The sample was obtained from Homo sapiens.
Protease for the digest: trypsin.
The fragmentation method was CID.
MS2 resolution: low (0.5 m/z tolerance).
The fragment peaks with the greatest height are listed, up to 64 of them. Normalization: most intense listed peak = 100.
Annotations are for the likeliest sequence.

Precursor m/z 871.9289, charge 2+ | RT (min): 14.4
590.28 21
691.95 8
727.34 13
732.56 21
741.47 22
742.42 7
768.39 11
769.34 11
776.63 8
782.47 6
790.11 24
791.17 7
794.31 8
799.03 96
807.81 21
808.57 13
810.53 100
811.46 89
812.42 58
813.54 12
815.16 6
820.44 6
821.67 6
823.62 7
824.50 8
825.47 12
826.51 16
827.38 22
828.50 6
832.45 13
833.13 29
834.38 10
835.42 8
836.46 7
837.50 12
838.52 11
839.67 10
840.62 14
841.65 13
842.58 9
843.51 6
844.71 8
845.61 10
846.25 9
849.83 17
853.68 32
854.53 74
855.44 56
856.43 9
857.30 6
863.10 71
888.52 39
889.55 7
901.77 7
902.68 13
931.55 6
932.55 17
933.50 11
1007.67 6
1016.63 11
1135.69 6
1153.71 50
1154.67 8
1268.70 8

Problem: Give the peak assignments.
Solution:
888.52  y_8
1016.63  y_9
1153.71  y_10
1268.70  y_11
821.67  y_14^2
590.28  b_5
727.34  b_6
799.03  b_14^2
837.50  b_7-H2O
741.47  y_13^2 or b_13^2
863.10  p-H2O^2
889.55  y_8 isotope
1154.67  y_10 isotope

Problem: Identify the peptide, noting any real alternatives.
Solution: TC[Carbamidomethyl]NVDHKPSNTKVDK
Estimated probability: 99%

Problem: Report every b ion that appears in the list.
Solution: b5, b6 and b14.